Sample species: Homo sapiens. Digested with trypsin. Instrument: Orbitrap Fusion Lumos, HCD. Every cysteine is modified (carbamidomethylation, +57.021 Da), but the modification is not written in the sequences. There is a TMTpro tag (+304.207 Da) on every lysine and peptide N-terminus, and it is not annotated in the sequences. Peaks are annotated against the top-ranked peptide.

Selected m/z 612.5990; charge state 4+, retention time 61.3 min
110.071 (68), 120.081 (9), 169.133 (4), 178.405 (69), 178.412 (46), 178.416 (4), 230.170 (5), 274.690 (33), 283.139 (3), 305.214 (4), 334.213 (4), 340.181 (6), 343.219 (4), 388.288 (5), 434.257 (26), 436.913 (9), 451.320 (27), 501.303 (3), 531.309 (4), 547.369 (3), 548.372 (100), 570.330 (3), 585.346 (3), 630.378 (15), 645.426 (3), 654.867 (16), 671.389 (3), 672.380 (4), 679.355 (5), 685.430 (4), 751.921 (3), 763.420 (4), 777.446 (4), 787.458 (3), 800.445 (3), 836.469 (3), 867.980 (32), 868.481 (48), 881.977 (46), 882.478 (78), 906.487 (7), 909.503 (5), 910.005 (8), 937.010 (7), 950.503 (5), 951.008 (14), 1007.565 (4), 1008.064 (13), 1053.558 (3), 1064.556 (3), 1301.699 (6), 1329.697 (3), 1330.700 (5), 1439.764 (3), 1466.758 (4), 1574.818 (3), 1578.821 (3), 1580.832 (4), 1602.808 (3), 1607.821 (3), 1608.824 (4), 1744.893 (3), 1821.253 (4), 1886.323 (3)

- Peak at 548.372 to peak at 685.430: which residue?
  Subtraction gives 137.058, which matches the residue mass of histidine (H) (137.059).

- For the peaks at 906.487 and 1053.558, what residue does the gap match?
  The gap equals 147.071 and corresponds to phenylalanine (F), which has a residue mass of 147.068.

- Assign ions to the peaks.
  y1 = 451.32; y2 = 548.37; y2²⁺ = 274.69; y3 = 685.43; y3²⁺ = 343.22; y7²⁺ = 570.33; y12²⁺ = 909.50; y14²⁺ = 1007.57; b1 = 434.26; b2 = 531.31; b3 = 630.38; b4 = 777.45; b5 = 906.49; b6 = 1053.56; b8²⁺ = 654.87; b10²⁺ = 751.92; b11²⁺ = 800.45; b12²⁺ = 881.98; b13²⁺ = 950.50; immonium H = 110.07; immonium F = 120.08; intact tag = 305.21; b12²⁺ iso1 = 882.48; y12²⁺ iso1 = 910.01

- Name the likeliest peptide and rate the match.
  - EPVFEFVRPPPYHPK, confident